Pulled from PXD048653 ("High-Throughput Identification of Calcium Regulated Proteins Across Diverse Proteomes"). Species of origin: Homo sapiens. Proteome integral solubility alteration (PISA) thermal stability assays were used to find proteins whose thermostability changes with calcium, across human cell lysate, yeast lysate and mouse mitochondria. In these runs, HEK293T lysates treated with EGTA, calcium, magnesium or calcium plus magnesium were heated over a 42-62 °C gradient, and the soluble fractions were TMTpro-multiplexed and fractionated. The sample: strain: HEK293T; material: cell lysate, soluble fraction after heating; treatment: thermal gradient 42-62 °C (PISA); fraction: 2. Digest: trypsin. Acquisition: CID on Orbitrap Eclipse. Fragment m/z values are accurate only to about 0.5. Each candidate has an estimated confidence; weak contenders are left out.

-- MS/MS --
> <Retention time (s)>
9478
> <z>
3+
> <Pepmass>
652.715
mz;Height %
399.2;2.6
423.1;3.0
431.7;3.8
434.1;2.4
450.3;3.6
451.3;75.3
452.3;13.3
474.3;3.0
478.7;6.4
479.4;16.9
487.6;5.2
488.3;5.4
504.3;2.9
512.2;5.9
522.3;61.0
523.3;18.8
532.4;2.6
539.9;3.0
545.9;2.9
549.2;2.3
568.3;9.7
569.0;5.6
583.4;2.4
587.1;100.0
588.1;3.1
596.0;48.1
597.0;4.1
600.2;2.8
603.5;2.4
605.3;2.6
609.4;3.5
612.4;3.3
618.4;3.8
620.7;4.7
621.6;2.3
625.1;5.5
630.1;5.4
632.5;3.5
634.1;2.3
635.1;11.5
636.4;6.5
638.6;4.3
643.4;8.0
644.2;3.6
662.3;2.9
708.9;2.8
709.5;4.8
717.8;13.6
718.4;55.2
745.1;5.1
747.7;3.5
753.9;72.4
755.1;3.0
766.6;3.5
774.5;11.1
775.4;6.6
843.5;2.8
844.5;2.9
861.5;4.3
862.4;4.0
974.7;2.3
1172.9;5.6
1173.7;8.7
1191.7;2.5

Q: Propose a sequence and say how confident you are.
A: (tmtpro)-NLEISIDTLMAK(tmtpro) (99%)

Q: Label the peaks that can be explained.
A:
451.3	y1
522.3	y2
766.6	y4
532.4	b2
774.5	b4
861.5	b5
974.7	b6
596.0	b8^2
717.8	b10^2
753.9	b11^2
843.5	b5-H2O
1173.7	b8-NH3
587.1	b8-H2O^2
643.4	b3-H2O or b9-H2O^2
452.3	y1 isotope
523.3	y2 isotope
775.4	b4 isotope

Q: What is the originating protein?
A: Unconventional myosin-VI (MYO6, Q9UM54), residues 873 to 884.

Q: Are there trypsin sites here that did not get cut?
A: None.

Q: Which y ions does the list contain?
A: y1, y2 and y4.

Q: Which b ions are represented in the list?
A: b2, b4, b5, b6, b8, b10 and b11.